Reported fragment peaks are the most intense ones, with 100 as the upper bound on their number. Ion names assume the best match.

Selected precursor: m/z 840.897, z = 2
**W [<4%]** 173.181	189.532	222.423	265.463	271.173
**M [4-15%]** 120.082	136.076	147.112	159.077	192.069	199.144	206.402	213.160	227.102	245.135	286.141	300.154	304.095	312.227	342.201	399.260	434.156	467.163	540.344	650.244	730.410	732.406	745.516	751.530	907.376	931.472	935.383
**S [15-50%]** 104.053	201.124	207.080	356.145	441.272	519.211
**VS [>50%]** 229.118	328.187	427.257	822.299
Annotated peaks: immonium M (104.053) | immonium Y (136.076) | internal VV (199.144) | a2 (201.124) | y2 (207.080) | internal VI (213.160) | internal PE (227.102) | b2 (229.118) | internal IM (245.135) | internal GDI (286.141) | internal MGD (304.095) | internal VVI (312.227) | b3 (328.187) | internal PEE (356.145) | a4 (399.260) | b4 (427.257) | internal EVVI (441.272) | internal YMGD (467.163) | internal PEEY (519.211) | b5 (540.344)
Best hit: VEVVIPEEYMGDIMG
Reliability: more likely than not, 65%
Neutral mass: 1679.779 Da

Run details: The biological material was derived from Bacillus subtilis subsp. subtilis str. 168. Sample conditions: strain: 168. Digested with trypsin. Spectra from Q Exactive.